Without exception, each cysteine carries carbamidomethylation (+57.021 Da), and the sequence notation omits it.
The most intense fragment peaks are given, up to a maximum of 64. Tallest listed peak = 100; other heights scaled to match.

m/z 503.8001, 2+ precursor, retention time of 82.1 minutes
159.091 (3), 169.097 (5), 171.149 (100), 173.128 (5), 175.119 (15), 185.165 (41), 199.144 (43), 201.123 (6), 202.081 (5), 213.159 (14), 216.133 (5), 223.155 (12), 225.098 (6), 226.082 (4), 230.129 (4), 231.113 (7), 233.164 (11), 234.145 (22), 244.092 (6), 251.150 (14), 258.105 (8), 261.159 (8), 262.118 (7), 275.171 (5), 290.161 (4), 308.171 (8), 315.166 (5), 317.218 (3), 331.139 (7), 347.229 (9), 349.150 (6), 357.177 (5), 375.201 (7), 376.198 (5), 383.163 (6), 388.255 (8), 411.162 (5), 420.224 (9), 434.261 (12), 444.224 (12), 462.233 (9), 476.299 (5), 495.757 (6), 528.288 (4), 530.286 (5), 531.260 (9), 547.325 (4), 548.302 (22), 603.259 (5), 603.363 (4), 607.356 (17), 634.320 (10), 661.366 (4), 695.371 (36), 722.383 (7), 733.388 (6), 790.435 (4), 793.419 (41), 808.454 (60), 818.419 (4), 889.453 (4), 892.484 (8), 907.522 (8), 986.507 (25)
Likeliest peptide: VVLFNSLSK (confident)
Elemental formula: C47H79N11O13
Error: -0.2 ppm
Explained intensity: 51%
Organism: Ruegeria pomeroyi
Residues whose order the peaks leave open: S8-K9
Peaks accounted for:
- a2, 171.149
- internal SL-28, 173.128
- b2, 199.144
- internal SL, 201.123
- internal NS, 202.081
- y2-18, 216.133
- internal LF-28, 233.164
- y2, 234.145
- internal LF, 261.159
- internal FN, 262.118
- internal NSL, 315.166
- internal FNS-18, 331.139
- y3, 347.229
- internal FNS, 349.150
- internal LFN, 375.201
- y4, 434.261
- internal LFNS, 462.233
- y5, 548.302
- y6, 695.371
- y7, 808.454
- y8, 907.522
Looks chimeric with: IVADTLFAR, charge 2, m/z 503.29; its peaks: y1 175.119, b2 213.159, y5 607.356, y6 722.383, y7 793.419, y8 892.484

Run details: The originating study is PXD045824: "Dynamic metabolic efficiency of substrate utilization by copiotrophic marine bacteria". Species listed for the study: Alteromonas macleodii and Ruegeria pomeroyi DSS-3. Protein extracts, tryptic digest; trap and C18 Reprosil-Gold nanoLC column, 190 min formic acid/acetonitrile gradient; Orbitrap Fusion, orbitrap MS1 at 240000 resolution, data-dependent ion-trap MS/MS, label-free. Recorded for this sample: strain: DSS-3; material: cells; medium: acetate. Proteolysis: trypsin. The experiment used Orbitrap Fusion as its mass spectrometer.